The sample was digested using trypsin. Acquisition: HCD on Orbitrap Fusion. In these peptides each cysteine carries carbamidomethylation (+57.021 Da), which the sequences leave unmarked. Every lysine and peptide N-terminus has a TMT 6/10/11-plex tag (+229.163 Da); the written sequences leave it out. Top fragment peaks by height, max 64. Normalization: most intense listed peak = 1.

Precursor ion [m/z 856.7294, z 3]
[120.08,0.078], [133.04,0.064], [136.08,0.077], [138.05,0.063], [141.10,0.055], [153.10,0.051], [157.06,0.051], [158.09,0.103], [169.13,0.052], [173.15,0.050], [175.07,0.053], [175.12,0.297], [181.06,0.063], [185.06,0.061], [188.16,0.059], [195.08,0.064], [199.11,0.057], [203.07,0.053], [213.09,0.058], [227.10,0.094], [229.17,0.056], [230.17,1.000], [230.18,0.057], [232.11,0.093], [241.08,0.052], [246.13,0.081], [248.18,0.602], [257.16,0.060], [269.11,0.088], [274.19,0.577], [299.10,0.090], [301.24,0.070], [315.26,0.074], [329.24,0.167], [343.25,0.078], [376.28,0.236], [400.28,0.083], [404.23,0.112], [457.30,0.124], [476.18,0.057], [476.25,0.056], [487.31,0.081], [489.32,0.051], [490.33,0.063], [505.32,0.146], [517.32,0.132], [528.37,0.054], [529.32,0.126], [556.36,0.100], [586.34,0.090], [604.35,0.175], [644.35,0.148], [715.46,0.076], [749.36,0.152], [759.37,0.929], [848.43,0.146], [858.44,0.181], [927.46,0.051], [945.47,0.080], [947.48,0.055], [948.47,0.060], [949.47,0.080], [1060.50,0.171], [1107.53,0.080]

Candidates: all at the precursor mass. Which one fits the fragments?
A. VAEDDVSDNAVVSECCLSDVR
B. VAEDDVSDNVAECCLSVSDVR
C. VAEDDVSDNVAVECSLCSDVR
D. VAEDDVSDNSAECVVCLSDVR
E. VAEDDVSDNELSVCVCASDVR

Final answer: D, VAEDDVSDNSAECVVCLSDVR. Matching b and y ions: 12 for A, 11 for B, 12 for C, 14 for D and 11 for E.

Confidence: 0.99
Assigned peaks: tag ion = 230.17 | b5 = 759.37 | y2 = 274.19 | y1 = 175.12 | b6 = 858.44 | b8 = 1060.50 | b1 = 329.24 | y6 = 749.36 | b4 = 644.35 | y7 = 848.43 | b3 = 529.32 | y1-17 = 158.09 | b2 = 400.28 | b7 = 945.47 | y9 = 1107.53 | a1 = 301.24 | imm C(cam) = 133.04 | int(SD-18) = 185.06 | y2-17 = 257.16 | int(CLSD) = 476.18 | y4 = 476.25 | int(SD-28) = 175.07 | int(SD) = 203.07 | b7-18 = 927.46